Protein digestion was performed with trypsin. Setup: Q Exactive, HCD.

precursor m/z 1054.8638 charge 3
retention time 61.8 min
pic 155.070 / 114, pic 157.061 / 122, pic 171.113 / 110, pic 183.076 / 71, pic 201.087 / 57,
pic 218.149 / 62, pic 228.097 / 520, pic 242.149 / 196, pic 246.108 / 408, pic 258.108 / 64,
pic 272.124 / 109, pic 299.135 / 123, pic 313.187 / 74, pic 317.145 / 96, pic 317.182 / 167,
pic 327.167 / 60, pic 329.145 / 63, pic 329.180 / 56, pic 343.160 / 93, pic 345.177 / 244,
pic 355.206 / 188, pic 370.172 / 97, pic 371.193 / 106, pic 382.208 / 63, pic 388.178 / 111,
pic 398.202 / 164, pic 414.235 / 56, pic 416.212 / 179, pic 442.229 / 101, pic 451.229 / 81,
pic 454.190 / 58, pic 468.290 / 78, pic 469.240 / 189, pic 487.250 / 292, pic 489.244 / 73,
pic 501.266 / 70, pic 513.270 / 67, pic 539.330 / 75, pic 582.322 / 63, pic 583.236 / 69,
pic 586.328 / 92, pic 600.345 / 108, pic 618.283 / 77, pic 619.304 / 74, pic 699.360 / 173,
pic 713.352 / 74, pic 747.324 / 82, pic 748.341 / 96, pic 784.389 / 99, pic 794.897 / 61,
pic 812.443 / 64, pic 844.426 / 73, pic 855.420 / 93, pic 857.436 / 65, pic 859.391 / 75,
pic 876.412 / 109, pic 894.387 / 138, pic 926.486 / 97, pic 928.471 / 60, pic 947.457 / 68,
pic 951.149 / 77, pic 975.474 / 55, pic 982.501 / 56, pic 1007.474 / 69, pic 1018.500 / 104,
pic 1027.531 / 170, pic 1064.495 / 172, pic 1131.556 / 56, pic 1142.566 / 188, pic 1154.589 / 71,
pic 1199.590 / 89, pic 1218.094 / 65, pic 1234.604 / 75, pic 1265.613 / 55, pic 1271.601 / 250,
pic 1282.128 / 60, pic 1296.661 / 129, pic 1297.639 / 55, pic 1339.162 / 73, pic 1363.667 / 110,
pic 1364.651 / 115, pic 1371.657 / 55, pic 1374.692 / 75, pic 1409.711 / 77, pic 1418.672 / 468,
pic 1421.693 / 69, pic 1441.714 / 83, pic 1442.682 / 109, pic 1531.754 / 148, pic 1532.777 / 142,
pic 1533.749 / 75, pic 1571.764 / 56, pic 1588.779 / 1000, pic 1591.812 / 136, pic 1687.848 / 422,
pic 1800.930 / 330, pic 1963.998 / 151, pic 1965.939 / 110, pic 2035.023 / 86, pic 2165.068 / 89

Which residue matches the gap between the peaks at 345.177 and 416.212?
The interval measures 71.035 and matches alanine (A), residue mass 71.037.

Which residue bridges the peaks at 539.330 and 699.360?
The gap equals 160.030 and corresponds to cysteine (C) with carbamidomethylation, which has a residue mass of 160.031.

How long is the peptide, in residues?
30 residues in total.

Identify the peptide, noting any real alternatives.
SSAVAALQEAAEAYLVGLFEDTNLC[Carbamidomethyl]AIHAK
Conf.: 99%

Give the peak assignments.
157.061 = b2-H2O, 171.113 = int AV, 183.076 = int EA-H2O, 201.087 = int EA, 218.149 = y2, 228.097 = b3-H2O, 242.149 = int LQ, 246.108 = b3, 258.108 = int QE, 272.124 = int EAA, 313.187 = int ALQ, 317.182 = a4, 327.167 = b4-H2O, 329.145 = int QEA, 329.180 = int TNL, 343.160 = int AAEA, 345.177 = b4, 355.206 = y3, 371.193 = int LQE, 398.202 = b5-H2O, 416.212 = b5, 442.229 = int ALQE, 468.290 = y4, 469.240 = b6-H2O, 487.250 = b6, 539.330 = y5, 582.322 = b7-H2O, 699.360 = y6, 794.897 = y14++, 812.443 = y7, 844.426 = y15++, 857.436 = b9, 926.486 = y8, 928.471 = b10, 982.501 = y17++, 1027.531 = y9, 1142.566 = y10, 1199.590 = b13, 1218.094 = y22++, 1271.601 = y11, 1282.128 = y23++, 1409.711 = y26++, 1418.672 = y12, 1531.754 = y13, 1571.764 = y14-NH3, 1588.779 = y14, 1687.848 = y15, 1800.930 = y16, 1963.998 = y17, 2035.023 = y18

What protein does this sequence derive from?
Histone H3.2 (B34, Q76MV0, Nicotiana tabacum), residues 87 to 116; it is shared, with other genes numbering 1.

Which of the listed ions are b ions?
b3, b4, b5, b6, b9, b10 and b13.

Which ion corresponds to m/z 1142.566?
m/z 1142.566 represents y10, namely the last 10 residues (DTNLCAIHAK), charge 1+.